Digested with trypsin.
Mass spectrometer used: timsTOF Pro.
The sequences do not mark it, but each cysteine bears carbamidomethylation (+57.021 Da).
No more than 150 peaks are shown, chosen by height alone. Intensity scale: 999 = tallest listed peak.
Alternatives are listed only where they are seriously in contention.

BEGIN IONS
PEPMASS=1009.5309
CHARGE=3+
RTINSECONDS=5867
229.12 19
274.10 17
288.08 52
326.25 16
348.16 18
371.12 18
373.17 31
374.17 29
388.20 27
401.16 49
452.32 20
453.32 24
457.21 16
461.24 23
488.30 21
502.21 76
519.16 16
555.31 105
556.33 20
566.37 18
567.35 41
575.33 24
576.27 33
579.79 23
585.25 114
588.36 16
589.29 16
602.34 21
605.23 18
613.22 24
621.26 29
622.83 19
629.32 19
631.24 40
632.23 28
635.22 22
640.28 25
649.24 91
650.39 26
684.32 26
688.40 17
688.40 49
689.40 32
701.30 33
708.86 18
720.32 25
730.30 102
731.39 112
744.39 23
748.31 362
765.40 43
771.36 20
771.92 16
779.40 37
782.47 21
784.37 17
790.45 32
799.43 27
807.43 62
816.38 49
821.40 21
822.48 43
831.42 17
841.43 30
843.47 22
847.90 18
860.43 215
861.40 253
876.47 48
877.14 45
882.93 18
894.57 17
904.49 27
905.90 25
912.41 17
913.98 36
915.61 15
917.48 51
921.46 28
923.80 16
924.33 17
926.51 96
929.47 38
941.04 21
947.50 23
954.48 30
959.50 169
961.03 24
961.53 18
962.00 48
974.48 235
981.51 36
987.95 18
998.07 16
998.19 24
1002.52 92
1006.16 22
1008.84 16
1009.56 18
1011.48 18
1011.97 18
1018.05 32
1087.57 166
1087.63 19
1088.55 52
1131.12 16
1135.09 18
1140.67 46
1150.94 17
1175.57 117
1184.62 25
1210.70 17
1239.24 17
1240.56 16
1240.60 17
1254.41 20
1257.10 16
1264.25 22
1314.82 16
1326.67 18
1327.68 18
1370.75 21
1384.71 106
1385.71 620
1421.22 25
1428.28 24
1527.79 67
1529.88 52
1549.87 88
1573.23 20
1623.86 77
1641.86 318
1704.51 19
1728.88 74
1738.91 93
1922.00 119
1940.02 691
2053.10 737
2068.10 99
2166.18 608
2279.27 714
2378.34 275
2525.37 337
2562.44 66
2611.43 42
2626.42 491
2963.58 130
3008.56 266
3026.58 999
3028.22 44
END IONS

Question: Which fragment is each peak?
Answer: 229.12: internal DI, 288.08: b3, 326.25: internal VLI, 348.16: internal TM(ox)V, 373.17: a4, 401.16: b4, 452.32: internal LPLK, 461.24: internal ITM(ox)V, 488.30: y4, 502.21: b5, 555.31: internal PLKDT, 585.25: b6-CH4SO, 602.34: y5, 631.24: b6-H2O, 649.24: b6, 684.32: b7-CH4SO, 720.32: a7, 730.30: b7-H2O, 731.39: y6, 748.31: b7, 860.43: y7, 861.40: b8, 926.51: b17++, 959.50: y8, 961.03: b18-H2O++, 961.53: b18-H2O++ isotope, 962.00: y17-NH3++, 974.48: b9, 1018.05: y18-H2O++, 1087.57: b10, 1088.55: y9, 1131.12: y20-H2O++, 1175.57: y10, 1184.62: b11, 1326.67: b24++, 1385.71: y12, 1623.86: b15-H2O, 1641.86: b15, 1738.91: b16, 1922.00: b18-NH3, 1940.02: y17, 2053.10: y18, 2068.10: b19, 2166.18: y19, 2279.27: y20, 2378.34: y21, 2525.37: y22, 2626.42: y23, 3026.58: precursor

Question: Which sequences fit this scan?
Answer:
* GDDITM(ox)VLILPLKDTPLSEVEENLDLK (99%)

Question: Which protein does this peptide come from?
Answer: Antithrombin-III (LOC110488261, A0A8C7P7Y0, Oncorhynchus mykiss), residues 296 to 322; number of other genes with the same peptide: 3.

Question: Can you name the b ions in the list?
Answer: b3, b4, b5, b6, b7, b8, b9, b10, b11, b15, b16, b17, b19 and b24.

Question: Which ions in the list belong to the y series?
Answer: y4, y5, y6, y7, y8, y9, y10, y12, y17, y18, y19, y20, y21, y22 and y23.

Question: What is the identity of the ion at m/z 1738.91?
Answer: Peak at m/z 1738.91, assigned b16: the first 16 residues (GDDITMVLILPLKDTP), charge 1+.